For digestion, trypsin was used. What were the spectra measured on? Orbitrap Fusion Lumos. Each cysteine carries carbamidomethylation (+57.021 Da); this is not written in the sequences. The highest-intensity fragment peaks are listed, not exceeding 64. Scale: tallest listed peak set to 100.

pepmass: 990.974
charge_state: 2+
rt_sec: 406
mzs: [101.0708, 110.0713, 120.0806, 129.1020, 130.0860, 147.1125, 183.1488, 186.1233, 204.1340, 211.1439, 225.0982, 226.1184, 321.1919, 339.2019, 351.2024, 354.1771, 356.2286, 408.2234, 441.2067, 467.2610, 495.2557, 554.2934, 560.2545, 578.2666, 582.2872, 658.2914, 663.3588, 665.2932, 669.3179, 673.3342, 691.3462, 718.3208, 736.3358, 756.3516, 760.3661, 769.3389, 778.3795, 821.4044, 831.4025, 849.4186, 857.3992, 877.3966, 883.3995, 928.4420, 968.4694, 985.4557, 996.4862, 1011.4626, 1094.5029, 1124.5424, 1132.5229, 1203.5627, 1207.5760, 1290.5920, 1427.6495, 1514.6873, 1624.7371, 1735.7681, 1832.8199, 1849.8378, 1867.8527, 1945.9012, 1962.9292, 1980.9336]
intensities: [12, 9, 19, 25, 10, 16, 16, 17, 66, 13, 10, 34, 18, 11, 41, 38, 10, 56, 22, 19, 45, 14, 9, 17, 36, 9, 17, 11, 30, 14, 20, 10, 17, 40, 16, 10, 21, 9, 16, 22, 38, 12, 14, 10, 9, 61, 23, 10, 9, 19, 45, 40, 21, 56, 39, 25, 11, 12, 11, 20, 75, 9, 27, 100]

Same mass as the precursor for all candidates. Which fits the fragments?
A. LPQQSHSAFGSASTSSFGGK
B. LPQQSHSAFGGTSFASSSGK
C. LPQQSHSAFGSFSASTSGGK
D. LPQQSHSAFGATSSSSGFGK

It is D, LPQQSHSAFGATSSSSGFGK. The matched b and y ions number 21 for A, 18 for B, 18 for C and 26 for D.

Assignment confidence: high
Peak identities: y1+ +K 147.1125, y2+ +G 204.1340, y3+ +F 351.2024, y4+ +G 408.2234, y5+ +S 495.2557, y6+ +S 582.2872, y7+ +S 669.3179, y8+ +S 756.3516, y9+ +T 857.3992, y10+ +A 928.4420, y11+ +G 985.4557, y12+ +F 1132.5229, y13+ +A 1203.5627, y14+ +S 1290.5920, y15+ +H 1427.6495, y16+ +S 1514.6873, y19+ +PQQ 1867.8527, b2+ +LP 211.1439, b3+ +Q 339.2019, b4+ +Q 467.2610, b5+ +S 554.2934, b6+ +H 691.3462, b7+ +S 778.3795, b8+ +A 849.4186, b9+ +F 996.4862, b11+ +GA 1124.5424, y1-H2O+ 129.1020, y1-NH3+ 130.0860, y2-H2O+ 186.1233, y17-H2O+ 1624.7371, y18-NH3++ 877.3966, y19-H2O+ 1849.8378, b3-H2O+ 321.1919, b6-H2O+ 673.3342, b7-H2O+ 760.3661, b8-H2O+ 831.4025, b12-H2O+ 1207.5760, a2+ 183.1488, a6+ 663.3588, prec+ 1980.9336, int SH 225.0982, int PQ 226.1184, int PQQ 354.1771, int PQQS 441.2067, int PQQSH 578.2666, Imm-Q 101.0708, Imm-H 110.0713, Imm-F 120.0806